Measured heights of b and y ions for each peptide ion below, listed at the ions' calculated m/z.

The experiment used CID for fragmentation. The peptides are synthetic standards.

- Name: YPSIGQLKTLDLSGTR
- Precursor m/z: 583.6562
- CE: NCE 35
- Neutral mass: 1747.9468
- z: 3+
peak_mz;I(rel);annotation
175.119;0.010;y1
261.123;0.120;b2
267.156;0.030;y5(2+)
276.167;0.020;y2
324.669;0.050;y6(2+)
333.188;0.060;y3
348.155;0.030;b3
381.211;0.030;y7(2+)
420.220;0.140;y4
431.735;0.010;y8(2+)
444.253;0.040;b8(2+)
461.239;0.050;b4
494.777;0.050;b9(2+)
495.783;0.070;y9(2+)
518.261;0.050;b5
533.304;0.220;y5
551.319;0.080;b10(2+)
552.325;0.100;y10(2+)
608.832;0.130;b11(2+)
616.354;0.050;y11(2+)
644.865;0.550;y12(2+)
646.320;0.080;b6
648.331;0.200;y6
665.374;0.070;b12(2+)
701.407;0.190;y13(2+)
708.890;0.040;b13(2+)
737.401;0.070;b14(2+)
744.923;1.000;y14(2+)
759.404;0.060;b7
761.415;0.150;y7
787.925;0.020;b15(2+)
793.449;0.380;y15(2+)
862.463;0.090;y8
887.499;0.060;b8

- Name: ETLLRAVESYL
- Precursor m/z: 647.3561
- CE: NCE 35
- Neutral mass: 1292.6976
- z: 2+
peak_mz;I(rel);annotation
231.098;0.030;b2
295.165;0.230;y2
342.706;0.010;b6(2+)
344.182;0.040;b3
382.197;0.130;y3
457.266;0.070;b4
475.769;0.080;y8(2+)
500.277;0.220;b9(2+)
511.240;0.340;y4
532.311;0.160;y9(2+)
581.809;1.000;b10(2+)
582.835;0.050;y10(2+)
610.308;0.110;y5
613.367;0.090;b5
681.345;0.050;y6
684.404;0.120;b6
783.472;0.440;b7
837.446;0.090;y7
912.515;0.300;b8
950.531;0.060;y8
999.547;0.220;b9
1063.615;0.040;y9
1162.610;0.080;b10

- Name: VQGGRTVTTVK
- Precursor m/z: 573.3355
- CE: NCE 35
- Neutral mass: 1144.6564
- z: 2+
peak_mz;I(rel);annotation
228.134;0.222;b2
246.181;0.167;y2
285.156;0.037;b3
347.229;0.130;y3
349.701;0.037;b7(2+)
400.225;0.019;b8(2+)
431.261;0.019;y8(2+)
448.277;0.167;y4
450.749;0.093;b9(2+)
459.772;0.148;y9(2+)
498.278;0.074;b5
500.283;0.056;b10(2+)
523.801;0.537;y10(2+)
547.345;0.111;y5
599.326;0.056;b6
648.393;0.056;y6
698.394;0.259;b7
799.442;0.241;b8
861.515;0.037;y8
900.490;0.611;b9
918.537;0.611;y9
999.558;1.000;b10

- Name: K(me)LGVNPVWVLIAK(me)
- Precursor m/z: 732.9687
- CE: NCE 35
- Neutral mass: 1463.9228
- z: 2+
peak_mz;I(rel);annotation
232.166;0.110;y2
256.202;0.070;b2
312.197;0.020;b6(2+)
313.223;0.070;b3
345.250;0.120;y3
361.732;0.040;b7(2+)
372.244;0.040;y6(2+)
412.292;0.330;b4
454.771;0.270;b8(2+)
458.334;0.170;y4
470.305;0.060;y8(2+)
504.305;0.320;b9(2+)
526.335;0.480;b5
527.326;0.100;y9(2+)
557.402;0.280;y5
560.847;0.180;b10(2+)
576.861;0.120;y10(2+)
605.371;0.130;y11(2+)
617.390;0.170;b11(2+)
623.388;0.240;b6
652.908;0.240;b12(2+)
722.456;0.200;b7
743.481;0.110;y6
842.550;0.120;y7
908.535;0.350;b8
939.603;1.000;y8
1007.604;0.410;b9
1053.646;0.660;y9
1120.688;0.400;b10
1152.714;0.090;y10
1209.735;0.480;y11
1233.772;0.270;b11
1304.809;0.320;b12
1322.819;0.340;y12

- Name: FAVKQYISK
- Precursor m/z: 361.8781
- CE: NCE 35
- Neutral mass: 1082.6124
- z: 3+
peak_mz;I(rel);annotation
147.113;0.030;y1
219.113;0.170;b2
234.145;0.040;y2
255.650;0.020;y4(2+)
318.181;0.020;b3
319.679;0.020;y5(2+)
347.229;0.080;y3
383.727;0.060;y6(2+)
425.745;0.030;b7(2+)
433.261;1.000;y7(2+)
446.276;0.020;b4
468.779;0.460;y8(2+)
510.292;0.060;y4
574.335;0.010;b5
638.351;0.030;y5
737.398;0.020;b6

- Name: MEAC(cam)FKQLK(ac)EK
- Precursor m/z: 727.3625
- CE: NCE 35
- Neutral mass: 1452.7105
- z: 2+
peak_mz;I(rel);annotation
261.090;0.070;b2
276.155;0.050;y2
332.127;0.060;b3
446.261;0.140;y3
481.787;0.020;y7(2+)
492.158;0.040;b4
504.736;0.010;b8(2+)
559.345;0.140;y4
561.802;0.230;y8(2+)
589.788;0.020;b9(2+)
597.321;1.000;y9(2+)
639.227;0.050;b5
654.310;0.020;b10(2+)
661.842;0.110;y10(2+)
687.404;0.280;y5
767.321;0.030;b6
815.499;0.250;y6
895.380;0.070;b7
962.567;0.300;y7
1008.464;0.100;b8
1122.598;0.120;y8
1178.570;0.150;b9
1193.635;0.150;y9
1307.612;0.110;b10
1322.677;0.010;y10

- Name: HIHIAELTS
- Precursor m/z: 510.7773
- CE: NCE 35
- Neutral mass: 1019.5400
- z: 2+
peak_mz;I(rel);annotation
207.098;0.040;y2
251.150;0.020;b2
320.182;0.020;y3
351.190;0.050;b6(2+)
388.209;0.040;b3
407.732;0.220;b7(2+)
449.224;0.490;y4
458.256;1.000;b8(2+)
501.293;0.310;b4
572.330;0.050;b5
633.345;0.030;y6
701.373;0.090;b6
814.457;0.140;b7
915.505;0.040;b8

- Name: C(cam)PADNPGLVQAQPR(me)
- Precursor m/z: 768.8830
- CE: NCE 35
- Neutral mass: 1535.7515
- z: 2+
peak_mz;I(rel);annotation
258.091;0.020;b2
286.187;0.060;y2
329.128;0.100;b3
414.246;0.110;y3
441.761;0.010;y8(2+)
444.155;0.070;b4
485.283;0.100;y4
490.288;0.050;y9(2+)
547.309;0.020;y10(2+)
558.198;0.260;b5
604.823;0.070;y11(2+)
613.342;0.370;y5
640.341;0.150;y12(2+)
655.250;0.050;b6
688.868;0.120;y13(2+)
712.272;0.330;b7
825.356;0.160;b8
882.516;0.110;y8
924.424;0.120;b9
979.568;1.000;y9
1052.483;0.050;b10
1093.611;0.260;y10
1123.520;0.040;b11
1208.638;0.120;y11
1251.579;0.060;b12
1279.675;0.020;y12
1348.631;0.030;b13